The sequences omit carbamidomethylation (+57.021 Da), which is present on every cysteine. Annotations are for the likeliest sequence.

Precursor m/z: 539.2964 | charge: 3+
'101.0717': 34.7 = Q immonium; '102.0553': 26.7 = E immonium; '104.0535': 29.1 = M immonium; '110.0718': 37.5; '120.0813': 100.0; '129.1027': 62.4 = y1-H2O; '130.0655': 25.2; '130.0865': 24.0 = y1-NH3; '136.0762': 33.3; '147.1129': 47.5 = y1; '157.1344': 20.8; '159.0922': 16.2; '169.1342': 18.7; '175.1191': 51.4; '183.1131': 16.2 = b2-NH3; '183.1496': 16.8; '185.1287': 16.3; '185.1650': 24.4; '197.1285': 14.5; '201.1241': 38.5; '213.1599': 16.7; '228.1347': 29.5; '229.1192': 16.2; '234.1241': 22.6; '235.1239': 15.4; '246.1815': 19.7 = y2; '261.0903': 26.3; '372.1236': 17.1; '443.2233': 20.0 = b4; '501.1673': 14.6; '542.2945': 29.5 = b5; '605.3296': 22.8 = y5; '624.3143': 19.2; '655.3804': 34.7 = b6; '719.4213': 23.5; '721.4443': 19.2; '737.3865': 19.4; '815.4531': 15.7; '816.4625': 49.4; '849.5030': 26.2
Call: KAQDVLVQEMEVVK
Reliability: 90%
Also possible: -
Modifications: none
Formula: C70H122N18O23S
Precursor error: +1.4 ppm
Explained intensity: 33%
Source protein: Cell division cycle 5-like protein (CDC5L, Q99459)
Taxon: Homo sapiens

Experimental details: The biological source of the sample is Homo sapiens. Shotgun proteomics response profiling of colon carcinoma cell lines treated with anticancer metallodrugs, to infer global mechanisms of action. This dataset holds the cytoplasmic protein fraction of SW480 cells treated with the ruthenium drug KP1339. Sample details: strain: SW480; material: cells; health: colon carcinoma; treatment: KP1339; extract: cytoplasmic fraction; method: Q Exactive shotgun proteomics. The peptides result from digestion with trypsin. Spectra were acquired by HCD fragmentation.